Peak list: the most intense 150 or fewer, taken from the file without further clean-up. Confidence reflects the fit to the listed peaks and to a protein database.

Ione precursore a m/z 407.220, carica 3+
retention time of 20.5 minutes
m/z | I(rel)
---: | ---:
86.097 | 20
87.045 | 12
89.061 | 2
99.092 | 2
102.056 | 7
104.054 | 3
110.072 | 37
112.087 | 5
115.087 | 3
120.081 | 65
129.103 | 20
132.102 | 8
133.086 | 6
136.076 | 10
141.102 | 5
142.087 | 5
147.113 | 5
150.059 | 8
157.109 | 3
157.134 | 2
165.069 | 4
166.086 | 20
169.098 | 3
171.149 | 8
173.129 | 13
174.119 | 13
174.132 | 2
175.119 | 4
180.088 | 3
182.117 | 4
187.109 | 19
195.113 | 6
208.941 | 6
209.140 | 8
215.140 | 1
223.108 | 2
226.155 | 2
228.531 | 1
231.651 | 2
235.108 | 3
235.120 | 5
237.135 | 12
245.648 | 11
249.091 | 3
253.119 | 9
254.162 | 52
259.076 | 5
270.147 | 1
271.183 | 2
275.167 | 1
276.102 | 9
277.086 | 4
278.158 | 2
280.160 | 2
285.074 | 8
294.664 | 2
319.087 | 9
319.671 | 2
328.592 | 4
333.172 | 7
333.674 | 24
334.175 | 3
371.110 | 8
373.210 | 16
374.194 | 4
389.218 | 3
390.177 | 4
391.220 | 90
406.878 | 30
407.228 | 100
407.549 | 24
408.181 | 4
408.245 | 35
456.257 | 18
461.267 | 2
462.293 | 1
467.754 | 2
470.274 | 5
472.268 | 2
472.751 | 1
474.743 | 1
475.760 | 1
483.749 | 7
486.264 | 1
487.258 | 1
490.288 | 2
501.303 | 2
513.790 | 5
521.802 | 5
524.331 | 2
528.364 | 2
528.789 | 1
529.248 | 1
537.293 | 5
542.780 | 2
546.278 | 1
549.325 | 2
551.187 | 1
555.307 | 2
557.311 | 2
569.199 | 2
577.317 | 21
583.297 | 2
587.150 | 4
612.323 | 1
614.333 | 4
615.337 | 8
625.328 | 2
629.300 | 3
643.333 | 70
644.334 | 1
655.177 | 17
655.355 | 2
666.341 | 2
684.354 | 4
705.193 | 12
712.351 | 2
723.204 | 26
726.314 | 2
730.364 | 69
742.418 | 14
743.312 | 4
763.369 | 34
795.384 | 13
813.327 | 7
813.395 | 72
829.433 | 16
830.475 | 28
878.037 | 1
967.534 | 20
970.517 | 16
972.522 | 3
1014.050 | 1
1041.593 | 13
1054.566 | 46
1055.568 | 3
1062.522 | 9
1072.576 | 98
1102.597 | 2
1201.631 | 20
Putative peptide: RPHVSPRHSF (confidence 99%)
Modified residues: none
Elemental formula: C54H82N20O13
Theoretical neutral mass: 1218.6370 Da
Backbone bonds with an ion: 8 of 9
From protein: Transcription factor RelB (RELB, Q01201)
Taxon: Homo sapiens
Precursor neutral mass: 1218.638 Da
Annotated peaks:
| m/z | ion |
|---|---|
| 110.072 | imm H |
| 112.087 | imm R-NH3 |
| 120.081 | imm F |
| 166.086 | y1 |
| 187.109 | b3-H2O++ |
| 235.108 | y2-H2O |
| 235.120 | int(PH) |
| 237.135 | b2-NH3 |
| 245.648 | b4++ |
| 253.119 | y2 |
| 254.162 | b2 |
| 280.160 | b5-H2O++ |
| 373.210 | b3-H2O |
| 374.194 | b3-NH3 |
| 390.177 | y3 |
| 391.220 | b3 |
| 462.293 | a4 |
| 474.743 | y8-H2O++ |
| 475.760 | b8-NH3++ |
| 483.749 | y8++ |
| 490.288 | b4 |
| 529.248 | y4-NH3 |
| 546.278 | y4 |
| 549.325 | a5 |
| 577.317 | b5 |
| 643.333 | y5 |
| 644.334 | y5 iso1 |
| 712.351 | y6-H2O |
| 730.364 | y6 |
| 829.433 | y7 |
| 830.475 | b7 |
| 967.534 | b8 |
| 1054.566 | b9 |
| 1055.568 | b9 iso1 |

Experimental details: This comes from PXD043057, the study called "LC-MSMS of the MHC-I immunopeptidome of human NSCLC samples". Sample organism: Homo sapiens. Sample conditions: material: lung tumor tissue; clinical group: non-small cell lung carcinoma; extract: MHC class I immunoprecipitation (W6/32), eluted peptides. The peptides were analyzed without enzymatic digestion. Note that the instrument was orbitrap.